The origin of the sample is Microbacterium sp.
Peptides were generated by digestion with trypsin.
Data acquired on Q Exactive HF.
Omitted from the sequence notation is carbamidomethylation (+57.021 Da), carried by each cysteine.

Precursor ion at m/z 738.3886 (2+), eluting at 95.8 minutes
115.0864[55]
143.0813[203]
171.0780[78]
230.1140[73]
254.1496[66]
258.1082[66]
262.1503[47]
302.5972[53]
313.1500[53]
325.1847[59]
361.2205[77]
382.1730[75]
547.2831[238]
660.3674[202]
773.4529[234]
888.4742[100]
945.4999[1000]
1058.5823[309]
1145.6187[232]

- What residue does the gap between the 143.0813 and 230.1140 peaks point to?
  Gap of 87.0327 observed, consistent with residue mass 87.0320 for serine (S).

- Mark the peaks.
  {"262.1503": "y2 +SR", "361.2205": "y3 +V", "547.2831": "y5 +GE", "660.3674": "y6 +L", "773.4529": "y7 +L", "888.4742": "y8 +D", "945.4999": "y9 +G", "1058.5823": "y10 +I", "1145.6187": "y11 +S", "143.0813": "b2 +AA", "230.1140": "b3 +S", "313.1500": "b4-H2O", "115.0864": "a2"}

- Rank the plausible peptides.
  * AASTSIGDLLGEVSR (almost certain, 99%)

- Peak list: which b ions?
  b2 and b3.

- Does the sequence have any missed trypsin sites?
  Missed cleavages: none.